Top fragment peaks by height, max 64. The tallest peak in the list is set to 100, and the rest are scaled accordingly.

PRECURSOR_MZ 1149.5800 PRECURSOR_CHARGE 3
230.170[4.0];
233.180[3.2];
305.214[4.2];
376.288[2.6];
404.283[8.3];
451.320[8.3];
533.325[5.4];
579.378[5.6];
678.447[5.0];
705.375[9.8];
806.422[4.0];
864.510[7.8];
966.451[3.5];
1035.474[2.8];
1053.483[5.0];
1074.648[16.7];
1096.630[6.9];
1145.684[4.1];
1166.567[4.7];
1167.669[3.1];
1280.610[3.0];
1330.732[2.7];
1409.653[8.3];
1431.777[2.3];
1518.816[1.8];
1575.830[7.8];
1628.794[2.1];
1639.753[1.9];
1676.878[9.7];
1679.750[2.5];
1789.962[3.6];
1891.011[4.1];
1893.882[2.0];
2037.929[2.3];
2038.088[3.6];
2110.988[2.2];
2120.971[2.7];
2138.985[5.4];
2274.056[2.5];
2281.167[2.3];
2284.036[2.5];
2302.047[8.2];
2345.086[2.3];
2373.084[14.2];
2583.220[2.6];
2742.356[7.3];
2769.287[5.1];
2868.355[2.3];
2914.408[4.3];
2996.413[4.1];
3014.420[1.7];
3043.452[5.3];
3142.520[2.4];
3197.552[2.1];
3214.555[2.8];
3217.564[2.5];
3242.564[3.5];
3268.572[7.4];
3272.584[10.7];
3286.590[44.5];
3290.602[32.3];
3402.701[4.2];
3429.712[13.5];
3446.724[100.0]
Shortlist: unidentified
Measured neutral mass: 3445.718 Da

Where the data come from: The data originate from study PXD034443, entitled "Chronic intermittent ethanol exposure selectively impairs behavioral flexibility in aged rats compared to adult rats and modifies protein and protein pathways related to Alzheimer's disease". The origin of the sample is Rattus norvegicus. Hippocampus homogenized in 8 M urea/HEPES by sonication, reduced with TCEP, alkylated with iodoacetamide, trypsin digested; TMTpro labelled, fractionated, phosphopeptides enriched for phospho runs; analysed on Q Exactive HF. Sample conditions: material: hippocampus; time: aged (70 weeks old at start); tmt mix: ethanol gavage and water gavage rats; fraction: 21. The digest was prepared with trypsin. Measured on Q Exactive HF.